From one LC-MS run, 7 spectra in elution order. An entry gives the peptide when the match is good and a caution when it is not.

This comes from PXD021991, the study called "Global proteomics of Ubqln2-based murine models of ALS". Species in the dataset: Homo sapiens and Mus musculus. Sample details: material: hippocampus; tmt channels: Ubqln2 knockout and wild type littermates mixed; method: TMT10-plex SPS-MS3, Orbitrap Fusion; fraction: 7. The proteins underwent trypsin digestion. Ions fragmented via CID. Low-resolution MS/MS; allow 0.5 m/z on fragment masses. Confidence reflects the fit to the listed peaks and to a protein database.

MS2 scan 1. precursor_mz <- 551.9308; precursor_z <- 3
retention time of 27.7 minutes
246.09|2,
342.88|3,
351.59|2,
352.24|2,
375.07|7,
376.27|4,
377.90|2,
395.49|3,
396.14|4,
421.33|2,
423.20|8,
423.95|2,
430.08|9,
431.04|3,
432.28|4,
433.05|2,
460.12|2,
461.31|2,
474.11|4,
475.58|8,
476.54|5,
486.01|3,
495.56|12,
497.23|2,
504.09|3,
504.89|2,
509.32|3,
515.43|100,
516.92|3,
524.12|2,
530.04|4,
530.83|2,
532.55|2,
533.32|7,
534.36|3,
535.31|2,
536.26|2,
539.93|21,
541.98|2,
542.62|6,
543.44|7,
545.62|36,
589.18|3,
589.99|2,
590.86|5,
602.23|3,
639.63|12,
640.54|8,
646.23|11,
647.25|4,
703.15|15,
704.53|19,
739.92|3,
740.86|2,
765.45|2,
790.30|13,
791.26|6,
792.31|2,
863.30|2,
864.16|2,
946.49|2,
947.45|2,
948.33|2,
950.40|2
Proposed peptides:
- (+229.16)-ISGDTC(+57.02)SGGDVEAR isolated at M+1 (prob. 99%)
Molecular formula: C62[13C]4H110N19[15N]O27S
Labelled peaks: y2 246.09, y3 375.07, y4 474.11, y5 589.18, y6 646.23, y8 790.30, b2 430.08, b4 602.23, b6 863.30, b11^2 639.63, b12^2 704.53, b8-H2O^2 or b8-NH3^2 495.56, y7 or b5 703.15, precursor-H2O^3 545.62, b2 13C 431.04, y6 13C 647.25, y8 13C 791.26, b6 13C 864.16

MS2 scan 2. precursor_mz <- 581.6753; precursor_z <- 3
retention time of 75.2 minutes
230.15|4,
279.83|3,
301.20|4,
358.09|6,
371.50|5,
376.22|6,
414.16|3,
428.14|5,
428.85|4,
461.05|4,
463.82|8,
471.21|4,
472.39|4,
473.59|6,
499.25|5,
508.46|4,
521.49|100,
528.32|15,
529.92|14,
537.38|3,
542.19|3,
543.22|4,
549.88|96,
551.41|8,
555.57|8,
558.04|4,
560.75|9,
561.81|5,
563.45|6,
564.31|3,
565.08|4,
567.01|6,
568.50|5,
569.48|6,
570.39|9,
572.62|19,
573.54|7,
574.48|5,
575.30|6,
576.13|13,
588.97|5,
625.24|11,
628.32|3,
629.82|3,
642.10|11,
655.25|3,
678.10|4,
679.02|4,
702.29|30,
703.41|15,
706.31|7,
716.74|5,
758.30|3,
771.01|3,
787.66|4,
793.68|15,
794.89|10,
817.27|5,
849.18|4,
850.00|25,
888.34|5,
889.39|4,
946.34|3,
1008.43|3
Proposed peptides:
- (+229.16)-GR(+28.03)SALLADIQQGTR (prob. 80%)
Labelled peaks: y6 702.29, y7 817.27, y8 888.34, b2 471.21, b7^2 463.82, b8^2 521.49, b10^2 642.10, y6 13C 703.41

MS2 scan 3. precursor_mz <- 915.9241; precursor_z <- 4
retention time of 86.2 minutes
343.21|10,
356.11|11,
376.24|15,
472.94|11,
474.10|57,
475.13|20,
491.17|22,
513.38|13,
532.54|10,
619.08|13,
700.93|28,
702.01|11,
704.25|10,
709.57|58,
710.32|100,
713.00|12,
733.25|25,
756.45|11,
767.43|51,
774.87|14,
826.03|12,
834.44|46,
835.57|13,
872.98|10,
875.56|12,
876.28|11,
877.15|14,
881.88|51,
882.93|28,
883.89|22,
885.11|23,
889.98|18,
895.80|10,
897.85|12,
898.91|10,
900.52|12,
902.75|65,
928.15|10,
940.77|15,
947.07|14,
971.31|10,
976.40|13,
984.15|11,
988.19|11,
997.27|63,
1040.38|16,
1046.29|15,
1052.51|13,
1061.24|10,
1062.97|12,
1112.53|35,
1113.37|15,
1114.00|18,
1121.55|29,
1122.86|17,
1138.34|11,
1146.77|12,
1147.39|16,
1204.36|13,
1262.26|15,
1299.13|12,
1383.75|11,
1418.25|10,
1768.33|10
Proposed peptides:
- (+229.16)-IMPPVQENDNGNETESEQPEESNENQDK(+229.16) isolated at M+1 (prob. 99%)
Molecular formula: C143[13C]8H237N39[15N]2O62S
Labelled peaks: y1 376.24, y2 491.17, y3 619.08, y4 733.25, y6 976.40, y10^2 710.32, y13^2 881.88, y15^2 997.27, y16^2 1061.24, y18^2 1147.39, y19^2 1204.36, b1 343.21, b2 474.10, b5 767.43, b13^2 834.44, b14^2 885.11, b21^2 1299.13, y7-NH3 1046.29, y16-H2O^2 1052.51, b18-H2O^2 1112.53, b18^2 or b8-NH3 1121.55, b2 13C 475.13

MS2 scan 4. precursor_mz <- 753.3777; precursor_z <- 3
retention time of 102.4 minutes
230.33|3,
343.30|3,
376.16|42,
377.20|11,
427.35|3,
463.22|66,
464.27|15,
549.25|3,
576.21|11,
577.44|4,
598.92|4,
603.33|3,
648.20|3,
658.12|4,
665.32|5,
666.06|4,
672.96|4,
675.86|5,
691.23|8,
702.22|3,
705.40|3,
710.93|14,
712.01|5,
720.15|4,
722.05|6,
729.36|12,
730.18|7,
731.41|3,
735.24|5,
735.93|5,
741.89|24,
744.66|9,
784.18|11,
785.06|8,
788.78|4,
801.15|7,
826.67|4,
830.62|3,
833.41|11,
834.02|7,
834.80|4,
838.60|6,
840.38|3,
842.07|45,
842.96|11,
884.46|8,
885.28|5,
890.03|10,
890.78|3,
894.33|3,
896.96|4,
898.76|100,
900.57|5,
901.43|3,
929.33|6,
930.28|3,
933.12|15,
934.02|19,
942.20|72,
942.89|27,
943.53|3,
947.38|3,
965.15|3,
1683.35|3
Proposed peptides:
- QTIENSQGAYQEAFDISK(+229.16) (prob. 99%)
Molecular formula: C95[13C]4H153N24[15N]O35; Precursor mass error: +2.1 ppm
Labelled peaks: y1 376.16, y2 463.22, y3 576.21, y4 691.23, y9^2 665.32, y11^2 729.36, y14^2 894.33, b7 801.15, b9 929.33, b13^2 710.93, b15^2 842.07, b16^2 898.76, b17^2 942.20, b14^2 or b7-NH3 784.18, b17-H2O^2 or b17-NH3^2 933.12, y1 13C 377.20, y2 13C 464.27, b9 13C 930.28

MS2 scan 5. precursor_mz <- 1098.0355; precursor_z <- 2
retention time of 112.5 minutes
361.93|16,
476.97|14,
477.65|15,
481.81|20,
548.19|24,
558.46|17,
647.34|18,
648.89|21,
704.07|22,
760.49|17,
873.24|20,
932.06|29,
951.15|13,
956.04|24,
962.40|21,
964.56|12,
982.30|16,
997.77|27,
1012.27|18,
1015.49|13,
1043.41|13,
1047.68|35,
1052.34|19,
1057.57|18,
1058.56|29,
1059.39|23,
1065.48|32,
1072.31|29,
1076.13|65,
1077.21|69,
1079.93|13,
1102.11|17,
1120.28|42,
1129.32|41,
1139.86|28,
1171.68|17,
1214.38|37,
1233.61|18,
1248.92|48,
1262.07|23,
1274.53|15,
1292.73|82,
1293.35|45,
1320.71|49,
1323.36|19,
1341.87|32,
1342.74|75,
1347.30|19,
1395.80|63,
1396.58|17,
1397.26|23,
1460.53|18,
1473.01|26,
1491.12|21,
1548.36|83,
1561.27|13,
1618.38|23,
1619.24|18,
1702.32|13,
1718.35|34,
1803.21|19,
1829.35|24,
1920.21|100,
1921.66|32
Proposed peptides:
- (+229.16)-C(+57.02)SVAGPAWATC(+57.02)AGALTDTR isolated at M+1 (prob. 50%)
Labelled peaks: y9 964.56, y10 1065.48, b2 476.97, b4 647.34, b8 1058.56, b9 1129.32, b3-H2O 558.46, a3 548.19, b8 13C 1059.39

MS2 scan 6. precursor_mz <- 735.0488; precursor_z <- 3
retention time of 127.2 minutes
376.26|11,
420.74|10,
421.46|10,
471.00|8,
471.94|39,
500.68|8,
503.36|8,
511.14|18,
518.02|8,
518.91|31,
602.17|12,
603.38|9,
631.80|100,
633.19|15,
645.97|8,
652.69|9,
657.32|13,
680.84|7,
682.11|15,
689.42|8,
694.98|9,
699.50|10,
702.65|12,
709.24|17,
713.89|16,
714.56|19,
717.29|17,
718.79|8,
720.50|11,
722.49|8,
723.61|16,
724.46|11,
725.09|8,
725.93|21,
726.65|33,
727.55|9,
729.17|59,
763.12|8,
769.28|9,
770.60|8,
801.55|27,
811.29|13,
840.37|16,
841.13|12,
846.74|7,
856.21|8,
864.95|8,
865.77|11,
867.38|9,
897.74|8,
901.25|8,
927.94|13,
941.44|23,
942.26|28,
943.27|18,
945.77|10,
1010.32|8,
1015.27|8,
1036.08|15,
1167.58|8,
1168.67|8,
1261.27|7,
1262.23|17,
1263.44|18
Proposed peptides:
- (+229.16)-ELLALATPEPAGDC(+57.02)SSVSR isolated at M+1 (prob. 40%)
Labelled peaks: y8 867.38, y12 1261.27, y13^2 682.11, y14^2 717.29, y17^2 865.77, b2 471.94, b5 769.28, b6 840.37, b7 941.44, b9 1167.58

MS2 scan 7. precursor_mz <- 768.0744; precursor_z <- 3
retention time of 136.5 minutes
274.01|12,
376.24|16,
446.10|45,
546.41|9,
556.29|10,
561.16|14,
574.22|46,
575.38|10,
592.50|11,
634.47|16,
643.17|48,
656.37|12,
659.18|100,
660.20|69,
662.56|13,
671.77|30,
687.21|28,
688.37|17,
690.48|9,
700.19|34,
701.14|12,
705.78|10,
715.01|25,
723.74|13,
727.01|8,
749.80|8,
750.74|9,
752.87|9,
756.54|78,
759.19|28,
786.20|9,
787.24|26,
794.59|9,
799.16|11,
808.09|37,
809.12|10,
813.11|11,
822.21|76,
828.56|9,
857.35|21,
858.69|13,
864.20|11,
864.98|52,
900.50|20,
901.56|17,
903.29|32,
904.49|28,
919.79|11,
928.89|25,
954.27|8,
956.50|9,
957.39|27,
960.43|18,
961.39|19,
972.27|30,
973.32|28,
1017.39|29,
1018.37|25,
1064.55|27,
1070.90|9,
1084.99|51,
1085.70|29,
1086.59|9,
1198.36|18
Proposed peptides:
- (+229.16)-TQSLPFGGPSQN(+0.98)GLLQGDVR isolated at M+1 (prob. 90%)
Molecular formula: C97[13C]4H162N27[15N]O33
Labelled peaks: y2 274.01, y4 446.10, y5 574.22, y6 687.21, y8 857.35, y9 972.27, y12^2 643.17, y14^2 700.19, y16^2 822.21, b4 659.18, b6 903.29, b7 960.43, b8 1017.39, b14^2 808.09, y9-H2O 954.27, b11-H2O^2 656.37, y5 13C 575.38